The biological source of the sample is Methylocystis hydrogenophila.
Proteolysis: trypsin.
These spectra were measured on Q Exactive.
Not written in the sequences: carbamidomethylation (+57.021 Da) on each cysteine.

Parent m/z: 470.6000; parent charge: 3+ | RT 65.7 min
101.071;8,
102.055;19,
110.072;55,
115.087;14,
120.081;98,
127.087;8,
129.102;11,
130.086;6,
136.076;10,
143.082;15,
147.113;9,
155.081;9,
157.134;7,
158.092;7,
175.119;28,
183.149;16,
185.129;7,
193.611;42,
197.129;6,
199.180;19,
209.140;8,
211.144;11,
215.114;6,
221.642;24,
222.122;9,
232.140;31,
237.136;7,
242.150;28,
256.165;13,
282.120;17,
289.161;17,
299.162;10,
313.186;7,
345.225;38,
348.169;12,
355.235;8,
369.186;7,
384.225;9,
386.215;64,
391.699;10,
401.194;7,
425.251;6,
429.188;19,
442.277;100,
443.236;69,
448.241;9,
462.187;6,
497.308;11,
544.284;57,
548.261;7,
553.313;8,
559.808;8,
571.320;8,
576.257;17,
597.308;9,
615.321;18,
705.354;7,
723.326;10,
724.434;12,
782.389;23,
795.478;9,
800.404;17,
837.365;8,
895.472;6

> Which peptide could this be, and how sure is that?
AALQLLGGAATGPGGR
How sure: 99%
Runners-up: none close

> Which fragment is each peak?
y(1) (175.119), y(2) (232.140), y(3) (289.161), y(4) (386.215), y(4)^2 (193.611), y(5) (443.236), y(5)^2 (222.122), y(6) (544.284), y(7) (615.321), y(10) (800.404), b(2) (143.082), b(3) (256.165), b(4) (384.225), b(5) (497.308), b(8) (724.434), b(9) (795.478), y(1)-NH3 (158.092), y(2)-NH3 (215.114), y(4)-NH3 (369.186), y(7)-H2O (597.308), y(7)-H2O^2 (299.162), y(10)-H2O (782.389), y(10)-H2O^2 (391.699), y(11)-H2O (895.472), y(11)-H2O^2 (448.241), a(2) (115.087), int. GP-CO (127.087), int. GP (155.081), int. AL-CO (157.134), int. AL (185.129), int. LQ (242.150), int. ALQ (313.186), int. LQL (355.235), imm(Q) (101.071)
Apparently also in the isolation window: SGHFFFNEPIGR, 3+, precursor 469.90. Ions: b(3) (282.120), y(3) (345.225), b(4) (429.188), y(4) (442.277), y(5) (571.320), b(5) (576.257), b(6) (723.326), b(7) (837.365)